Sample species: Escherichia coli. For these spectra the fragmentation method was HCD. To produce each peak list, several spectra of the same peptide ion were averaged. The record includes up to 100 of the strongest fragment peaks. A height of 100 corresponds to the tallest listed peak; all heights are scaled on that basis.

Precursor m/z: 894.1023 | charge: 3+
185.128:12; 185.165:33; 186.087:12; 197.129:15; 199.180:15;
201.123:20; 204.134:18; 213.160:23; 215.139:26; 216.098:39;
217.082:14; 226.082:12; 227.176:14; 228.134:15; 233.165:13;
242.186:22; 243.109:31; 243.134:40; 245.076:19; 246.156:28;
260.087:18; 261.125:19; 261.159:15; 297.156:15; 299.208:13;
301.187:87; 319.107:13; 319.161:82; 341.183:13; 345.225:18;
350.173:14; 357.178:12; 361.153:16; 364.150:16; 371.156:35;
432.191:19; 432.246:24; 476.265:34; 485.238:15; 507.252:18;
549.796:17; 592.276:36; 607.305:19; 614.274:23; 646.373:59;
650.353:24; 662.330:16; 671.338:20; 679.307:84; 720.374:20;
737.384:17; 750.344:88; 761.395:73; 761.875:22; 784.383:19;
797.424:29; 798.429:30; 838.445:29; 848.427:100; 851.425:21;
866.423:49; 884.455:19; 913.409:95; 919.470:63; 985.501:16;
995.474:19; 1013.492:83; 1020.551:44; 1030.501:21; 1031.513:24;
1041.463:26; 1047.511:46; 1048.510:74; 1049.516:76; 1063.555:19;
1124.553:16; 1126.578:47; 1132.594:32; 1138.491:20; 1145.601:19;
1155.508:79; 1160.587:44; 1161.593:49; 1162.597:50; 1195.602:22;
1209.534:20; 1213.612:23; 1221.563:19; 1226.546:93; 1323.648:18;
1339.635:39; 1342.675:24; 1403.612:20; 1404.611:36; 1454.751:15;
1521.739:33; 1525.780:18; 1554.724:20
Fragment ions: 185.128 -> internal-LA; 186.087 -> internal-AN; 201.123 -> internal-LS; 216.098 -> internal-SQ; 217.082 -> internal-SE; 233.165 -> internal-FL-CO; 242.186 -> internal-LK; 243.109 -> internal-NQ; 261.159 -> internal-FL; 299.208 -> b3; 319.107 -> internal-ASC[+57.0215]; 319.161 -> y3; 361.153 -> internal-SC[+57.0215]L; 364.150 -> internal-SEF; 432.191 -> internal-ASC[+57.0215]L; 432.246 -> y4; 507.252 -> b9²⁺; 592.276 -> y5; 607.305 -> b11²⁺; 650.353 -> b6; 662.330 -> b12-H2O²⁺; 671.338 -> b12²⁺; 679.307 -> y6; 737.384 -> b7; 750.344 -> y7; 866.423 -> b8; 884.455 -> b16²⁺; 913.409 -> y8; 985.501 -> a9; 995.474 -> b9-H2O; 1013.492 -> b9; 1041.463 -> y9; 1126.578 -> b10; 1138.491 -> y10-NH3; 1155.508 -> y10; 1195.602 -> b11-H2O; 1213.612 -> b11; 1226.546 -> y11; 1323.648 -> b12-H2O; 1339.635 -> y12; 1454.751 -> b13; 1525.780 -> b14; 1554.724 -> y14
Top hit: LGKTSYSEFLSQLANQYASC[+57.0215]LKGD (0.99)
Modifications: carbamidomethylation on C20
Chemical formula: C117H182N30O40S
Calculated mass: 2679.2850 Da
Matched intensity: 45%
Bonds covered: 17 of 23
From protein: High-affinity zinc uptake system protein ZnuA (znuA, P39172)
Location: 287-310
Species: Escherichia coli
Order not shown by the fragments: L1-K3, T4-Y6, K22-D24